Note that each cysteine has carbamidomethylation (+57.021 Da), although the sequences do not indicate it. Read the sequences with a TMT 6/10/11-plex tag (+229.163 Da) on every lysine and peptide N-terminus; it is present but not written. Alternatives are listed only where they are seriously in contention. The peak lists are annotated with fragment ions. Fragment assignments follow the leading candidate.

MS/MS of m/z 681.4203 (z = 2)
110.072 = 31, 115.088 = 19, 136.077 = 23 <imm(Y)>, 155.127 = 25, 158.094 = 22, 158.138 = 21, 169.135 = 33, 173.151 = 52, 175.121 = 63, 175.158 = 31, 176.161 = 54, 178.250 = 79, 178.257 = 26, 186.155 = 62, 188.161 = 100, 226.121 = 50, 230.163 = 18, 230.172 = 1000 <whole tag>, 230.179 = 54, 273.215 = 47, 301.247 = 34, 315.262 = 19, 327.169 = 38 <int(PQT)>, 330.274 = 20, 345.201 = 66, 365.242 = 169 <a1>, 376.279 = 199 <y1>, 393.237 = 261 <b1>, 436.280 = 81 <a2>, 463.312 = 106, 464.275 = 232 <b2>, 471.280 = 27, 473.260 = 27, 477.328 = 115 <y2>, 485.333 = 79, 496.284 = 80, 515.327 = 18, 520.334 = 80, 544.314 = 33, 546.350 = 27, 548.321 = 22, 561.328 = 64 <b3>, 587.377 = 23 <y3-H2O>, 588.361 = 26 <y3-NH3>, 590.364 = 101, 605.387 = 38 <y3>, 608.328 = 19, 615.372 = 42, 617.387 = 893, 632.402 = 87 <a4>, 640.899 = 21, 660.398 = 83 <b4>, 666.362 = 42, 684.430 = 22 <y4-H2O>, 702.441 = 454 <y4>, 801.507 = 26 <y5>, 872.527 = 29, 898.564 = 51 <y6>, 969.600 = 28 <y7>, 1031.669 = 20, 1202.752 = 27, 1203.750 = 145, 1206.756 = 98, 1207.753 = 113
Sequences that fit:
* YAPVPQTK, 99%
Elemental formula: C58[13C]8H106N12[15N]2O16; Share of listed intensity explained: 50%; Cleavages seen: 7 of 7; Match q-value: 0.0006; Protein match: Elongation factor G (Dhaf_2972, B8FYS2); Residues: 277-284; Neutral mass: 1360.826 Da; Cleavage: one end was not made by the enzyme; Order not fixed by the main ion series: none

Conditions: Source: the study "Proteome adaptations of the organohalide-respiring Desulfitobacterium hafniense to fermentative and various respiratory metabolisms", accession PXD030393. Sample source (organism): Desulfitobacterium hafniense DCB-2. Recorded for this sample: strain: DCB-2; material: cells; extract: OFF-Gel peptide fraction; fraction: 12. Protein digestion was performed with trypsin. MS instrument: Orbitrap Fusion Lumos | fragmentation: HCD.